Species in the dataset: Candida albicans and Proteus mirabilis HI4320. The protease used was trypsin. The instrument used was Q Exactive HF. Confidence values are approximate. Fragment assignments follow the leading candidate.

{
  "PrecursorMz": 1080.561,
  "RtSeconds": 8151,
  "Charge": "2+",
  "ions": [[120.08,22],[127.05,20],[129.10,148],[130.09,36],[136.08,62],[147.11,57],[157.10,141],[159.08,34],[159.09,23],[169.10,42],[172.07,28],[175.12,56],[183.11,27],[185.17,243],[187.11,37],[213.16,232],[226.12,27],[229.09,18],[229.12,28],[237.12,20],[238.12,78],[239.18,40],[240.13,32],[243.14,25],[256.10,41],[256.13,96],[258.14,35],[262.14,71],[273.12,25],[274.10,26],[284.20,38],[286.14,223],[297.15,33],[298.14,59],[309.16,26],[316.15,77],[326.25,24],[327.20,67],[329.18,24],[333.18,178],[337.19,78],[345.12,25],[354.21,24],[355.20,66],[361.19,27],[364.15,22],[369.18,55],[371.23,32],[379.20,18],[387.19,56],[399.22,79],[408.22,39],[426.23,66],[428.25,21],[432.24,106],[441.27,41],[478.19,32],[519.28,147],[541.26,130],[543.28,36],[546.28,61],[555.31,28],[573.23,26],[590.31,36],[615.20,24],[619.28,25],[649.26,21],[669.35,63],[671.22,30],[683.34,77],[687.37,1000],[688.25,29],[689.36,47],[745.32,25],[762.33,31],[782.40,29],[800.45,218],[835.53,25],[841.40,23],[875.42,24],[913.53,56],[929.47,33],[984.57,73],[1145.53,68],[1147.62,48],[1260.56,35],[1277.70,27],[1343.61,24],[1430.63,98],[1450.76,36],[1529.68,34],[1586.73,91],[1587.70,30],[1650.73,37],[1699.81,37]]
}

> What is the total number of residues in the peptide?
Its length is 21 residues.

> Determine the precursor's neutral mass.
2159.107 Da, from (m/z − 1.00728) × 2.

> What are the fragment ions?
y7+ 687.37 | a2+ 185.17 | b2+ 213.16 | internal VAD 286.14 | y8+ 800.45 | y3+ 333.18 | y1-H2O+ 129.10 | y5+ 519.28 | internal PASVAD 541.26 | y4+ 432.24 | internal PAS 256.13 | internal PAS-H2O 238.12 | y3-NH3+ 316.15 | y10+ 984.57 | y2+ 262.14 | internal PASV 355.20 | internal PASVA 426.23 | y7-H2O+ 669.35 | imm Y 136.08 | y1+ 147.11 | internal IDSA 387.19 | y9+ 913.53 | y11+ 1147.62 | internal PA 169.10 | b4+ 441.27 | internal SV 187.11 | y1-NH3+ 130.09 | y6+ 590.31 | internal ASV 258.14 | internal SA 159.08 | internal ASV-H2O 240.13 | internal ID 229.12 | internal GN 172.07 | internal DSA 274.10 | b3+ 326.25 | internal ASVA 329.18 | internal EYA 364.15 | internal NN 229.09

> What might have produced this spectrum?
{"LVIDSAGNNEYAIIPASVADK": "99%"}

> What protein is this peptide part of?
DUF2058 domain-containing protein (PMI2986, B4EZZ7, Proteus mirabilis), residues 113 to 133.

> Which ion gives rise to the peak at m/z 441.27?
m/z: 441.27 | Ion: b4+ | Description: the first 4 residues (LVID), charge 1+

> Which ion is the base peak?
That's y7+ at m/z 687.37, in other words the last 7 residues (PASVADK), charge 1+.